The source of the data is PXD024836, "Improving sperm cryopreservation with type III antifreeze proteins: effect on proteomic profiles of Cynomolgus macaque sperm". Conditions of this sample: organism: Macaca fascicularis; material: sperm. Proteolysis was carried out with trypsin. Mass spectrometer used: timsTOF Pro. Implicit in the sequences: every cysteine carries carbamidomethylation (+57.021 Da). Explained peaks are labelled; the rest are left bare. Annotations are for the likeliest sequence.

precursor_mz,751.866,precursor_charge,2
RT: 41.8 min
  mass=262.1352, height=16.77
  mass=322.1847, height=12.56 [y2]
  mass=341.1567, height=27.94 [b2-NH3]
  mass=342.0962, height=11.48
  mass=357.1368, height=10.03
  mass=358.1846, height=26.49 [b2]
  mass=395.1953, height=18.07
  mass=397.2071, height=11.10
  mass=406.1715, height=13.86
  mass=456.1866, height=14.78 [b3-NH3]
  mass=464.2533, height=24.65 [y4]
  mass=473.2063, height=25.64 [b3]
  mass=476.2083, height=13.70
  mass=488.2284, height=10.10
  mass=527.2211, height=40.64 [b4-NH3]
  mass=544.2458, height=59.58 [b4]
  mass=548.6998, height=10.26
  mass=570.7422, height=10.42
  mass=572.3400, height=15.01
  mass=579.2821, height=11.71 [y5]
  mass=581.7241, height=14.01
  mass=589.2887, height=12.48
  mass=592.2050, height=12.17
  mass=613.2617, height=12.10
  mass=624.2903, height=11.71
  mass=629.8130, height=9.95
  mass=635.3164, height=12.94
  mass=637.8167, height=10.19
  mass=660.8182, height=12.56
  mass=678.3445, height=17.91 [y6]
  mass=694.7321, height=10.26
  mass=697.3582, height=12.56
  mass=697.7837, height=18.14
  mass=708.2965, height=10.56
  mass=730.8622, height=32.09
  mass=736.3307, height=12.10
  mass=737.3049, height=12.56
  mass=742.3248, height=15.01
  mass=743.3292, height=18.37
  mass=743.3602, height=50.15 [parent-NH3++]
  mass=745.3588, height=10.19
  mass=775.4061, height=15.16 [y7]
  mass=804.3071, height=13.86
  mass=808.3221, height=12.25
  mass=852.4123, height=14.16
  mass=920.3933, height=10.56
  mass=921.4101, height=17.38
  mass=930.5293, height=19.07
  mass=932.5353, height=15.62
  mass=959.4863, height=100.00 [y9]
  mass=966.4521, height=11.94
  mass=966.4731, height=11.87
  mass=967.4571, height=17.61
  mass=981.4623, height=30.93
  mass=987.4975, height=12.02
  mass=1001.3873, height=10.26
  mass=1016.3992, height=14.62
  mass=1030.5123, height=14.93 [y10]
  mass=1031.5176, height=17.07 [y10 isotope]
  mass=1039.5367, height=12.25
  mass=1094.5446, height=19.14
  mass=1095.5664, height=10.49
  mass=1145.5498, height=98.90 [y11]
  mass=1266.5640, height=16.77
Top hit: WK[Carbamyl]DAPSPVDAAFR
Confidence: 75%
Competing matches: [Carbamyl]-WKDAPSPVDAAFR 10%
Neutral mass: 1501.717 Da